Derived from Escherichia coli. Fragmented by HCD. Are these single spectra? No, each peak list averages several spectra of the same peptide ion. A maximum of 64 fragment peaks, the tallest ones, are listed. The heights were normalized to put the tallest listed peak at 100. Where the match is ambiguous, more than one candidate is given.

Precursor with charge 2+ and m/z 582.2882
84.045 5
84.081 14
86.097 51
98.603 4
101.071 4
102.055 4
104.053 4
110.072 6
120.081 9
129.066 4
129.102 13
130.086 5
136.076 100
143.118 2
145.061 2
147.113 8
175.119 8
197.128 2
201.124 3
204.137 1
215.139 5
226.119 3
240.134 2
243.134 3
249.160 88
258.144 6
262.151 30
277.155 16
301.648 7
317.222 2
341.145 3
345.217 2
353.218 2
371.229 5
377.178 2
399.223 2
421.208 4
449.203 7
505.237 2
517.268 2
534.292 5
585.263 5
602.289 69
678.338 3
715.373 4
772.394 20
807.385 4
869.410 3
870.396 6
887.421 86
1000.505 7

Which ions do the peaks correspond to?
136.08 (Imm-Y); 249.16 (a_2); 887.42 (y_8); 602.29 (y_5); 86.10 (Imm-L/I); 262.15 (y_2); 772.39 (y_7); 277.16 (b_2); 175.12 (y_1); 301.65 (y_5^2); 1000.51 (y_9); 449.20 (b_4); 870.40 (y_8-NH3); 585.26 (y_5-NH3); 84.05 (Imm-Q-NH3); 715.37 (y_6); 421.21 (a_4); 101.07 (Imm-Q); 341.15 (int PQD); 226.12 (int PQ); 869.41 (y_8-H2O); 377.18 (y_3); 399.22 (int LN[+0.9840]GI); 505.24 (y_4)

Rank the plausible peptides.
YLN[+0.9840]GIPQDSR
How sure: almost certain
Competing matches: -

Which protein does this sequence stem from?
L-glyceraldehyde 3-phosphate reductase (gpr, Q46851), residues 234 to 243.

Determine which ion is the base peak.
Peak m/z 136.076 -> Imm-Y: the immonium ion of tyrosine.

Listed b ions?
b2 and b4.

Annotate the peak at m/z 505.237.
It is y_4 at m/z 505.237: the last 4 residues (QDSR), charge 1+.